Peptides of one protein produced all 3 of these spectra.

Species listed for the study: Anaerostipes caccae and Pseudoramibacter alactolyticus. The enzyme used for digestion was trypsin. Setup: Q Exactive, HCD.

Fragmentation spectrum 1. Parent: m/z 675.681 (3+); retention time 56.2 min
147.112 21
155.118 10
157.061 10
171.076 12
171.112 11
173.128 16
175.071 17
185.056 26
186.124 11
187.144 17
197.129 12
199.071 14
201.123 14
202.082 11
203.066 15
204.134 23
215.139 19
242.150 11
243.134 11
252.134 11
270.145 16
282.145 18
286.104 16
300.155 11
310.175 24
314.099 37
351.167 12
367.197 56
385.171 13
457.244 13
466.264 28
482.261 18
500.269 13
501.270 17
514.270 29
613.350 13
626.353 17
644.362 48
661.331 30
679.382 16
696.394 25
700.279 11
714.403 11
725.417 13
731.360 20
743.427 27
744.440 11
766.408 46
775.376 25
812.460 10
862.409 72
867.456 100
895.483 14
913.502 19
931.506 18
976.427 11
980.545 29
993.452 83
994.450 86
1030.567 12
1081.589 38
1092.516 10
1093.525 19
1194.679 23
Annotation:
y1 147.112
y2 204.134
y3 367.197
y4 466.264
y6 679.382
y7 766.408
y8 867.456
y9 980.545
y10 1081.589
y11 1194.679
b2 203.066
y2-H2O 186.124
y9-NH3^2+ 482.261
b2-H2O 185.056
b3-H2O 314.099
b7-H2O 700.279
a2 175.071
internal PTT-H2O 282.145
internal PTT 300.155
internal PTTSI 500.269
Likeliest peptide: DSEPTTSILTITSNVVYGK
Conf.: good
Competing matches: nothing close

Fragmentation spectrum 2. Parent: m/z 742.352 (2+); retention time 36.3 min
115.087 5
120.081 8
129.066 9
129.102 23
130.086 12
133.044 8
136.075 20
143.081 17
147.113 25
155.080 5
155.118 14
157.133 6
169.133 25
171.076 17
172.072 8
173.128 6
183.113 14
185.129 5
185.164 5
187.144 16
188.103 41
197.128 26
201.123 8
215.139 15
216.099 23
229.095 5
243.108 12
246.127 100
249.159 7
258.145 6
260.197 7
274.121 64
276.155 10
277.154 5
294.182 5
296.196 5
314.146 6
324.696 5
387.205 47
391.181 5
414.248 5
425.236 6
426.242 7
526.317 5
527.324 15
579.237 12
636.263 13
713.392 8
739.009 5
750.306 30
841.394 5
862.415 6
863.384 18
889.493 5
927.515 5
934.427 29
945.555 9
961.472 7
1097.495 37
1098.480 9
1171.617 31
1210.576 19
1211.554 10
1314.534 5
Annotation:
y1 147.113
y2 276.155
y3 391.181
y5 579.237
y6 636.263
y7 750.306
y8 863.384
y9 934.427
y10 1097.495
y11 1210.576
b2 274.121
b3 387.205
y1-H2O 129.102
y1-NH3 130.086
y2-H2O 258.145
a1 133.044
a2 246.127
internal AI-CO 157.133
internal NG 172.072
internal AI 185.129
internal NGG 229.095
internal LY-CO 249.159
internal LY 277.154
imm. Y 136.075
Likeliest peptide: C(cam)LLYAINGGMDEK
Conf.: firm
Competing matches: nothing close

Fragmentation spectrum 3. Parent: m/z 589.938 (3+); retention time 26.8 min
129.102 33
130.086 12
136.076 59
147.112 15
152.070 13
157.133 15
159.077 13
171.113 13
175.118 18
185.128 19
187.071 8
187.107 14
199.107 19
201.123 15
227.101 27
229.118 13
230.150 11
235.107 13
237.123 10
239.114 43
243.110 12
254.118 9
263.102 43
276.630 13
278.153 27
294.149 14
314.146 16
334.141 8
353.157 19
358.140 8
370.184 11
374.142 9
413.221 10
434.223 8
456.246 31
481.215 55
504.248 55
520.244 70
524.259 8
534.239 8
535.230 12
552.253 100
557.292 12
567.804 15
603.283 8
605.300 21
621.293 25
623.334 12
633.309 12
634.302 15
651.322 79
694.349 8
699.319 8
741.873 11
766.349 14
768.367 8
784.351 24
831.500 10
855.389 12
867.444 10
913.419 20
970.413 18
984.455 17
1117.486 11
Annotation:
y1 147.112
y2 294.149
y4 520.244
y5 621.293
y6 784.351
y7 855.389
y8 970.413
y9 1117.486
b2 239.114
b3 353.157
b4 481.215
b5 552.253
b5^2+ 276.630
b6 651.322
b8 913.419
b9 984.455
y1-H2O 129.102
y1-NH3 130.086
y2-CH4SO 230.150
y4-CH4SO 456.246
y5-CH4SO 557.292
y5-H2O 603.283
y6-H2O 766.349
y12-H2O^2+ 699.319
b5-H2O 534.239
b5-NH3 535.230
b6-H2O 633.309
a5 524.259
internal DA-CO 159.077
internal AV 171.113
internal DA 187.071
internal TP 199.107
internal PE 227.101
internal AY 235.107
internal NQ 243.110
internal FD 263.102
internal NQA 314.146
internal FDA 334.141
imm. Y 136.076
Likeliest peptide: THNQAVFDAYTPEM(ox)K
Conf.: firm
Competing matches: nothing close

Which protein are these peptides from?
Formate acetyltransferase (pflB, E6MHQ6, Pseudoramibacter alactolyticus).

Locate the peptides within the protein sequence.
THNQAVFDAYTPEMK (140-154), CLLYAINGGMDEK (433-445), DSEPTTSILTITSNVVYGK (588-606).

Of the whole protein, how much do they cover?
47 of 748 residues; coverage 6%.